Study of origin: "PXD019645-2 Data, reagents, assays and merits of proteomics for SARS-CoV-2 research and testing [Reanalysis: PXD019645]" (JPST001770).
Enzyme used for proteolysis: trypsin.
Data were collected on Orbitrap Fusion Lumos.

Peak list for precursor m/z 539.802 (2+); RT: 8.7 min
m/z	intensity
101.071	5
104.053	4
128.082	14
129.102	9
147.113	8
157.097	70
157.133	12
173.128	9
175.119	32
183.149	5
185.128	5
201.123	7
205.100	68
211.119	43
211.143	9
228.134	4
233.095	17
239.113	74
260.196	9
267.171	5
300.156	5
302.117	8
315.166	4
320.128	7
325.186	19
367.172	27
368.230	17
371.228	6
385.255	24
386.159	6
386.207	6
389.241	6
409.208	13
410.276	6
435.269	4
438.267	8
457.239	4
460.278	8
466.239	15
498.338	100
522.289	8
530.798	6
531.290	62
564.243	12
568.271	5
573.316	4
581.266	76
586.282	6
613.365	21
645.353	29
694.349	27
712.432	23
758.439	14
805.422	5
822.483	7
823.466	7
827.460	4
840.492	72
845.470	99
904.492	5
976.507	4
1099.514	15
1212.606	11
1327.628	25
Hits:
- LNESHLLPR (80%)
Precursor neutral mass: 1077.589 Da
Assignments:
| m/z | ion |
|---|---|
| 175.119 | y1 |
| 228.134 | b2 |
| 368.230 | y3-NH3 |
| 385.255 | y3 |
| 498.338 | y4 |
| 530.798 | precursor-H2O++ |
| 531.290 | precursor-NH3++ |
| 564.243 | b5-NH3 |
| 581.266 | b5 |
| 694.349 | b6 |
| 904.492 | b8 |